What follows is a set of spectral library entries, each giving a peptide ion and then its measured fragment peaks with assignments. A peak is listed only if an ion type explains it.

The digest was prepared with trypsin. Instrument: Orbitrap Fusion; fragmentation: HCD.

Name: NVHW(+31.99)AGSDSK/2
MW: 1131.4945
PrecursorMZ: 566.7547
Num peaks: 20
129.102 513 y1-18
130.086 133 y1-17
147.113 368 y1
186.124 809 a2
214.119 120 b2
216.135 122 y2-18
234.145 999 y2
333.168 231 b3-18
351.177 215 b3
356.135 166 internal-HW(+31.99)
460.199 987 y8(2+)
493.222 141 y5
558.242 183 p-17(2+)
564.261 289 y6
569.245 228 b4
697.310 112 b6
765.308 104 y7-17
782.332 423 y7
899.359 176 b8
919.384 477 y8
Chance of being right: 0.90

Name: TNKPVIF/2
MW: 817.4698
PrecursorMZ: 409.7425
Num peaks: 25
120.081 999 imm F
166.086 821 y1
169.134 178 internal-PV-28
197.128 278 internal-PV
199.071 40 b2-17
216.098 147 b2
243.145 51 internal-NK
279.170 86 y2
310.212 191 internal-PVI
325.223 231 internal-KPV
326.183 60 b3-18
327.166 88 b3-17
344.192 126 b3
438.307 147 internal-KPVI
439.267 62 internal-NKPV
441.248 49 b4
457.278 78 y4-18
475.292 60 y4
512.322 44 a5
522.304 82 b5-18
523.285 116 b5-17
540.314 392 b5
603.388 57 y5
636.374 43 b6-17
653.398 73 b6
Chance of being right: 0.95